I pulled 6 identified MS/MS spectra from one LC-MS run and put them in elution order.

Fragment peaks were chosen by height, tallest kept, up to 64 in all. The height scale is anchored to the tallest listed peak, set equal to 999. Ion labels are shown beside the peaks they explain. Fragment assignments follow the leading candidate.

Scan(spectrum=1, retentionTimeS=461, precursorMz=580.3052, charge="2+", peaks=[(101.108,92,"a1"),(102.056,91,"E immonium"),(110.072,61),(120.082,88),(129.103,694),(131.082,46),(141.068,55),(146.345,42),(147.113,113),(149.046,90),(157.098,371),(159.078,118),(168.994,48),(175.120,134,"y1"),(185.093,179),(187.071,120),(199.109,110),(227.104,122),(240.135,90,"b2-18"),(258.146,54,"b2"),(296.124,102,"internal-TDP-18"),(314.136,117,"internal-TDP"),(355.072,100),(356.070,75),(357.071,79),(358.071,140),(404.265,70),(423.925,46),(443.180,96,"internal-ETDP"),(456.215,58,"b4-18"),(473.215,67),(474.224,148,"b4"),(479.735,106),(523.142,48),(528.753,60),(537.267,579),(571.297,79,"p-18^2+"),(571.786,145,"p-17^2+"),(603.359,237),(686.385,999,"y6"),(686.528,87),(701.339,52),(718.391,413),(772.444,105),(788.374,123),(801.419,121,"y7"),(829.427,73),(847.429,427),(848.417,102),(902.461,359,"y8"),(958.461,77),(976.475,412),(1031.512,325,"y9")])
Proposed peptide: KETDPVSVER
How sure: high
Lower-ranked matches: none in contention
Calculated monoisotopic mass: 1158.5881 Da
Bond coverage: 5 of 9
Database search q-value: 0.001
Neutral mass: 1158.596 Da

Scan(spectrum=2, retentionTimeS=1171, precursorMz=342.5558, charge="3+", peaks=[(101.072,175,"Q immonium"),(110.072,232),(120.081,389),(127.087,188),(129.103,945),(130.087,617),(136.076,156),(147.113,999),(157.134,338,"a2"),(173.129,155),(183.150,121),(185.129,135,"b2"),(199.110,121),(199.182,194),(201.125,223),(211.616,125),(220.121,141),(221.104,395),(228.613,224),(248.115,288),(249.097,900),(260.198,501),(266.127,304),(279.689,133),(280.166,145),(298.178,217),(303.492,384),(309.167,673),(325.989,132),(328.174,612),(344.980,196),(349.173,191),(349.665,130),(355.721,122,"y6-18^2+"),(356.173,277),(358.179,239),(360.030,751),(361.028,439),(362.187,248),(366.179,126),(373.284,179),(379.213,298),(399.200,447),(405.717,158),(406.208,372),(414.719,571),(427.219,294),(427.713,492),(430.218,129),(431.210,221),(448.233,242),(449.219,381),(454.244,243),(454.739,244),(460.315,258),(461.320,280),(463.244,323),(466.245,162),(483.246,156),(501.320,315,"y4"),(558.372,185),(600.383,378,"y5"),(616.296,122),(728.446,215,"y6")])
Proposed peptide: LALQVTKPR
How sure: fairly high
Lower-ranked matches: none in contention
Calculated monoisotopic mass: 1024.6393 Da
Bond coverage: 4 of 8
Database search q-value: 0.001
Neutral mass: 1024.646 Da

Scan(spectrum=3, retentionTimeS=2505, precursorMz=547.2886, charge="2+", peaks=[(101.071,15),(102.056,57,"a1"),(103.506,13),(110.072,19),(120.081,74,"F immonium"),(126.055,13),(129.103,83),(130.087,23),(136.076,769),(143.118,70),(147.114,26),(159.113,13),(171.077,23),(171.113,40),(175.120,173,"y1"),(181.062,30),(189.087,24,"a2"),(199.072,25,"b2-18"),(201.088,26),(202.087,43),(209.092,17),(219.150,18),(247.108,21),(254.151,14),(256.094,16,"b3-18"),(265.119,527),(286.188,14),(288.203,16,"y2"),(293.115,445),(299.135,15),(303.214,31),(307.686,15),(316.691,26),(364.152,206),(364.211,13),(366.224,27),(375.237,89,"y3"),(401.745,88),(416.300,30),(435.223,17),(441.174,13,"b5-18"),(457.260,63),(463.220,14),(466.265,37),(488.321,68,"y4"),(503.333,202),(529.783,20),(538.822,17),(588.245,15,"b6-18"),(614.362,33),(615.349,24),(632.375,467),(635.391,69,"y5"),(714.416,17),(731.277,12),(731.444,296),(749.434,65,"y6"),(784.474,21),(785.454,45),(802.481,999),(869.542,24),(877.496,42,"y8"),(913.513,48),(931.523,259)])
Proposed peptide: ESGANFISIR
How sure: fairly high
Lower-ranked matches: none in contention
Calculated monoisotopic mass: 1092.5564 Da
Bond coverage: 7 of 9
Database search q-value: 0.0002
Neutral mass: 1092.563 Da

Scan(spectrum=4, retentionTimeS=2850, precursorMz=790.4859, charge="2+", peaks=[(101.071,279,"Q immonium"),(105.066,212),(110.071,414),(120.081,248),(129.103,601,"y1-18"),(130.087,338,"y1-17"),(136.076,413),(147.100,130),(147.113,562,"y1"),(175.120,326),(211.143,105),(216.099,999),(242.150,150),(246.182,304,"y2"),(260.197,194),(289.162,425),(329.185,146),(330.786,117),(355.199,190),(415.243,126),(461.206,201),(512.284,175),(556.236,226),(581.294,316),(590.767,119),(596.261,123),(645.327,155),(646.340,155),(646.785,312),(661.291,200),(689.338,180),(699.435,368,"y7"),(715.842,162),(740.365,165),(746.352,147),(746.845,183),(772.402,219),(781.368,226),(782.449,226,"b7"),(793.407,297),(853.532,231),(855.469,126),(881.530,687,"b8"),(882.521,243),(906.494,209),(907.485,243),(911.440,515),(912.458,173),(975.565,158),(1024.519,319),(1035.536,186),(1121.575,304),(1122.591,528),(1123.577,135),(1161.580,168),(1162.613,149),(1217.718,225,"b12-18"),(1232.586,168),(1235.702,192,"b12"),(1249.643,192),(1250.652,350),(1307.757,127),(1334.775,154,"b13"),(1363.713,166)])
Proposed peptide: GRDVLIQVPVGTVVK
How sure: fairly high
Lower-ranked matches: none in contention
Calculated monoisotopic mass: 1578.9457 Da
Bond coverage: 5 of 14
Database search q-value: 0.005
Neutral mass: 1578.957 Da

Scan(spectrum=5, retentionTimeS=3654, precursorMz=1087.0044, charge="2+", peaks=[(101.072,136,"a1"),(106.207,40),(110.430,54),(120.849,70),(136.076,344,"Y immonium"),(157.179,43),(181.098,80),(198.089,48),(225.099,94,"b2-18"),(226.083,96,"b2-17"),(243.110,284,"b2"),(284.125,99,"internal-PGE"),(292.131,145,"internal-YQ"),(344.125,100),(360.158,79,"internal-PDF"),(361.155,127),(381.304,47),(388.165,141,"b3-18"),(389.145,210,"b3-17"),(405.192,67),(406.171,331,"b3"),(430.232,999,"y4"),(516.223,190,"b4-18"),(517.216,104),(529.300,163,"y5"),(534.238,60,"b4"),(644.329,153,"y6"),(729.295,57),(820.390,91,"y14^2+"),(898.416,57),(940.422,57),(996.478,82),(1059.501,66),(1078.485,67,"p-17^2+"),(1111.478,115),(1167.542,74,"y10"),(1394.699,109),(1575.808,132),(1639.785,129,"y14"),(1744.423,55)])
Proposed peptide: QNYQPDFINM[Oxidation]YVDVPGEK
How sure: fairly high
Lower-ranked matches: none in contention
Calculated monoisotopic mass: 2171.9834 Da
Bond coverage: 7 of 17
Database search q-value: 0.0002
Neutral mass: 2171.994 Da

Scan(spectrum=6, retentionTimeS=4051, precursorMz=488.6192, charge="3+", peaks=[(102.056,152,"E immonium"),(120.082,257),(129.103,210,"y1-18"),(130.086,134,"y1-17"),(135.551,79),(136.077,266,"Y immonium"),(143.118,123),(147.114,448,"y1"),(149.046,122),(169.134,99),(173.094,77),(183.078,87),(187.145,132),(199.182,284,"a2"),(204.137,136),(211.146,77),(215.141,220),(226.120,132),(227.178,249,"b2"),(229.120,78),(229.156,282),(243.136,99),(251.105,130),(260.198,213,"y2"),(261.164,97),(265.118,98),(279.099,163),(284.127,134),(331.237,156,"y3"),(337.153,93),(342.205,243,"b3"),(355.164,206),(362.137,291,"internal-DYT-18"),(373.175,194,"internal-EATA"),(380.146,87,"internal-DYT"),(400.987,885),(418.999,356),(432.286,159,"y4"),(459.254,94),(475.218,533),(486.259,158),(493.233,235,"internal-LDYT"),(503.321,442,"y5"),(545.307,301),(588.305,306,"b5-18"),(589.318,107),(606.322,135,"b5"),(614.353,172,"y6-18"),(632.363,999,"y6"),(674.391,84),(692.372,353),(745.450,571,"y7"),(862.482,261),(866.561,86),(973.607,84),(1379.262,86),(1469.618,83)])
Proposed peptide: ILDYTIIEATAIK
How sure: high
Lower-ranked matches: none in contention
Calculated monoisotopic mass: 1462.8283 Da
Bond coverage: 10 of 12
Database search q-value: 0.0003
Neutral mass: 1462.836 Da

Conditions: Species of origin: Saccharomyces cerevisiae. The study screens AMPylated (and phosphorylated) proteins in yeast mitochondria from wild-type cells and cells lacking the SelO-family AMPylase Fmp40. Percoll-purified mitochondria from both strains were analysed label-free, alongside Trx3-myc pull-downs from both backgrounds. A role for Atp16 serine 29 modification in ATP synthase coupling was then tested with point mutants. The sample: material: mitochondria; genotype: fmp40 deletion; method: Orbitrap Exploris 480, DDA positive mode. The sample was digested using trypsin. The peptide ions were fragmented by HCD.